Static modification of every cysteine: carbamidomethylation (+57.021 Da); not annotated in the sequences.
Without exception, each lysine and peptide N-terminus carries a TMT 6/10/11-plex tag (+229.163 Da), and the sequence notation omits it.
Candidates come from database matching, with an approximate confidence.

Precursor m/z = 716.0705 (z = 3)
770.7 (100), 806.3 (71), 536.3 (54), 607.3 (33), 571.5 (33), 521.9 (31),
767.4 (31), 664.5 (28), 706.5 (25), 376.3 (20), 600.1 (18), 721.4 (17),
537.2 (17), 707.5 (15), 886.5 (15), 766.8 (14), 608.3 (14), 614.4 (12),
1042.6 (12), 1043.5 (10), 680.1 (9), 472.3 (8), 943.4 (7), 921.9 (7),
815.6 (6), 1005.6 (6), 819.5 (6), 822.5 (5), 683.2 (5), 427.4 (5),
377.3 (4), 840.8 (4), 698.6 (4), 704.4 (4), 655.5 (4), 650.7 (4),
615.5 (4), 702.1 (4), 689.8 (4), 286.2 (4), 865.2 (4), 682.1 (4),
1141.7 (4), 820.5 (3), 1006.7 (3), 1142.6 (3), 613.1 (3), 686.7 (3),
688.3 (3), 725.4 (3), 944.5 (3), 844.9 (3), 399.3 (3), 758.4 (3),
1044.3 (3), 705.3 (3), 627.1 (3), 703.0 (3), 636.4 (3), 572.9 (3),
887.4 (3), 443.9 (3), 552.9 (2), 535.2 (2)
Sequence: GTADQLAGVVGEIVACK, probability 0.99
Mods: only the fixed ones; Elemental formula: C87[13C]8H162N22[15N]2O29S; Calculated monoisotopic mass: 2145.1869 Da; Mass error: +1.3 ppm; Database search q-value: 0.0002
Assignments: 376.3 y1 | 536.3 y2 | 607.3 y3 | 706.5 y4 | 819.5 y5 | 1005.6 y7 | 552.9 y8++ | 886.5 b7 | 472.3 b8++ | 1042.6 b9 | 521.9 b9++ | 1141.7 b10 | 571.5 b10++ | 600.1 b11++ | 664.5 b12++ | 721.4 b13++ | 770.7 b14++ | 806.3 b15++ | 377.3 y1 iso1 | 537.2 y2 iso1 | 608.3 y3 iso1 | 820.5 y5 iso1 | 887.4 b7 iso1 | 1006.7 y7 iso1 | 1043.5 b9 iso1 | 1142.6 b10 iso1

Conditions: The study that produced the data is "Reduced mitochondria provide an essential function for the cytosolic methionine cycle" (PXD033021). Species sampled: Paratrimastix pyriformis. Recorded for this sample: material: cells; tmt channels: differential centrifugation subcellular fractions (LOPIT). Protease used: trypsin. Fragmentation by CID; spectra measured on Orbitrap Fusion. Fragments were measured at unit resolution, so match them within 0.5 m/z.